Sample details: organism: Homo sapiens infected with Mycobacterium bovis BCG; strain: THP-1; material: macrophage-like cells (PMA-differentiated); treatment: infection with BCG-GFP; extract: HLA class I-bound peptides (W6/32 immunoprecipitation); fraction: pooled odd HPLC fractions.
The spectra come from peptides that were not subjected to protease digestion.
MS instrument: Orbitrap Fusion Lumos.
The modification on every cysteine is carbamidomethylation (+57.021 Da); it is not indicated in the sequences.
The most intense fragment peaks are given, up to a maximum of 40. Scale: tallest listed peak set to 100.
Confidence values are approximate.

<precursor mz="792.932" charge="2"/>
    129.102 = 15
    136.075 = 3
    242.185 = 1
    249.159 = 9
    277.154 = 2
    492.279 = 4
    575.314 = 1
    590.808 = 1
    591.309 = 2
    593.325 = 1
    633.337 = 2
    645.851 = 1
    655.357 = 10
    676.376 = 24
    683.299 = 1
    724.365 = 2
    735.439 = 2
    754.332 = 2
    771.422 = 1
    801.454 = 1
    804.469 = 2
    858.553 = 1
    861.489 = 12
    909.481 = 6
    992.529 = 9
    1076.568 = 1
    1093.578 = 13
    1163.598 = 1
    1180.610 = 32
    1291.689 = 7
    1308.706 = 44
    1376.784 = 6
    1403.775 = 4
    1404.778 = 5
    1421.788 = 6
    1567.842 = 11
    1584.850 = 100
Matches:
* YIKSTMGKPQRLY: 0.99
Modifications: none | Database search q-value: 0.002 | Neutral mass: 1583.849 Da | Order taken from the database: P9-R11
Ions assigned:
    129.102 = 15 = none
    136.075 = 3 = Y immonium
    242.185 = 1 = int. IK
    249.159 = 9 = a2
    277.154 = 2 = b2
    492.279 = 4 = b4
    575.314 = 1 = b5-18
    590.808 = 1 = y10^2+
    591.309 = 2 = none
    593.325 = 1 = b5
    633.337 = 2 = none
    645.851 = 1 = b11^2+
    655.357 = 10 = none
    676.376 = 24 = y5
    683.299 = 1 = none
    724.365 = 2 = b6
    735.439 = 2 = none
    754.332 = 2 = none
    771.422 = 1 = none
    801.454 = 1 = none
    804.469 = 2 = y6
    858.553 = 1 = none
    861.489 = 12 = y7
    909.481 = 6 = b8
    992.529 = 9 = y8
    1076.568 = 1 = none
    1093.578 = 13 = y9
    1163.598 = 1 = none
    1180.610 = 32 = y10
    1291.689 = 7 = none
    1308.706 = 44 = y11
    1376.784 = 6 = none
    1403.775 = 4 = b12
    1404.778 = 5 = b12 isotope
    1421.788 = 6 = y12
    1567.842 = 11 = none
    1584.850 = 100 = precursor